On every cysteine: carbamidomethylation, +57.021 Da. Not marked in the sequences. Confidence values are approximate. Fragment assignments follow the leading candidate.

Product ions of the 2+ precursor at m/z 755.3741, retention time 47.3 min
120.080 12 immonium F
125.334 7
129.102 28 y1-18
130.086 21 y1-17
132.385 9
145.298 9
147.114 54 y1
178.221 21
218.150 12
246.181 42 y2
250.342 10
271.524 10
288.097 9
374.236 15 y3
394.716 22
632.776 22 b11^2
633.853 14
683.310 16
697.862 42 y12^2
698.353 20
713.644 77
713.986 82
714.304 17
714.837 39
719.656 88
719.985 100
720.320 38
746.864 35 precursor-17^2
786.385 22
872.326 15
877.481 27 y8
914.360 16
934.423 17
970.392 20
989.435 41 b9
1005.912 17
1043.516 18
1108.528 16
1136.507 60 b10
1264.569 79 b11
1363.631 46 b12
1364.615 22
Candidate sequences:
1. DETMRPSTAFQVK [confident]
Molecular formula: C64H104N18O22S; Calculated monoisotopic mass: 1508.7293 Da; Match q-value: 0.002; Observed mass: 1508.734 Da; Order not shown by the fragments: E2-R5, P6-A9

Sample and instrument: Digested with trypsin. Data were collected with HCD fragmentation on Orbitrap Fusion Lumos.